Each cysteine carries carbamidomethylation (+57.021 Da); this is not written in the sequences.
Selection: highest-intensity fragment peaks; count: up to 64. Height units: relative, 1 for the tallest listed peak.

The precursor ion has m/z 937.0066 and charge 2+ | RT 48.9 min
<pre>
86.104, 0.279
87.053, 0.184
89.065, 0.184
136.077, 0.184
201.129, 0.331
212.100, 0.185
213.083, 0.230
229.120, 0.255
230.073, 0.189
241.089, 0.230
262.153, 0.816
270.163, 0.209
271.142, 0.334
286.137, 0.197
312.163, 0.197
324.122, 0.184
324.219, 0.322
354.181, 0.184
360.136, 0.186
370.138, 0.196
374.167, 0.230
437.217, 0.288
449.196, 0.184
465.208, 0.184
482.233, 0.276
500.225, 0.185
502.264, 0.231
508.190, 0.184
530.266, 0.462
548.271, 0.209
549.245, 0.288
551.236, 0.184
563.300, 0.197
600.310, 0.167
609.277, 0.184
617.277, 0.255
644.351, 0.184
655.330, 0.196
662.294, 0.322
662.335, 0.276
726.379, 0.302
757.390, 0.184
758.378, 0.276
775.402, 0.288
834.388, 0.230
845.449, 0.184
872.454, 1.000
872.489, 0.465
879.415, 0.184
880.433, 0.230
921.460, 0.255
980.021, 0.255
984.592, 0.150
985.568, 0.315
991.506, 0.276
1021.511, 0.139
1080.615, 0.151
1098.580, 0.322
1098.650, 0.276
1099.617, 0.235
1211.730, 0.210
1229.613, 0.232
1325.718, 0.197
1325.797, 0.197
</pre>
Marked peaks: 262.15 [y(2)]; 1098.65 [y(10)]; 1211.73 [y(11)]; 1325.80 [y(12)]; 662.29 [b(5)]; 1098.58 [b(9)]; 984.59 [y(9)-17]
Proposed sequence: (+42.01)-M(+15.99)TKENLPIIFGPVLSR [0.90]
Mods: acetylation on the N-terminus and oxidation on M1
Elemental formula: C85H141N21O24S
Calculated monoisotopic mass: 1872.0179 Da
Error: -10.3 ppm
Share of listed intensity explained: 14%
Bond coverage: 5 of 15
Organism: Helicobacter pylori
Precursor neutral mass: 1871.999 Da

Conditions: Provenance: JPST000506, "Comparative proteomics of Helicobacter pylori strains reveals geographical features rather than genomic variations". Sample details: organism: Helicobacter pylori. The peptides come from proteins digested with trypsin.